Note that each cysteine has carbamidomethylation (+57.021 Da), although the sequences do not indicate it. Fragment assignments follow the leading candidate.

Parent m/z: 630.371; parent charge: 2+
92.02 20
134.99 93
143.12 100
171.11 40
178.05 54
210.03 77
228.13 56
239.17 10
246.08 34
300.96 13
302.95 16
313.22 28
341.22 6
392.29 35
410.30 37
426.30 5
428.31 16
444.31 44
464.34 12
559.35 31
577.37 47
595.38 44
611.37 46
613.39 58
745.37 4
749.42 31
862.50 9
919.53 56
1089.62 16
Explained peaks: 143.12 is a2, 171.11 is b2, 228.13 is b3, 313.22 is a4, 341.22 is b4, 749.42 is y6, 862.50 is y7, 919.53 is y8
Proposed sequence: GIGLGLVQEFVK
Posterior probability: 90%
Modified residues: none | Monoisotopic mass: 1258.7285 Da | Observed mass: 1258.727 Da | Order taken from the database: G1-I2, V7-K12

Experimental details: The specimen is from Caenorhabditis elegans. Conditions of this sample: material: whole worms; extract: tryptic digest of worm lysate. Protease for the digest: trypsin. Instrument: Q Exactive.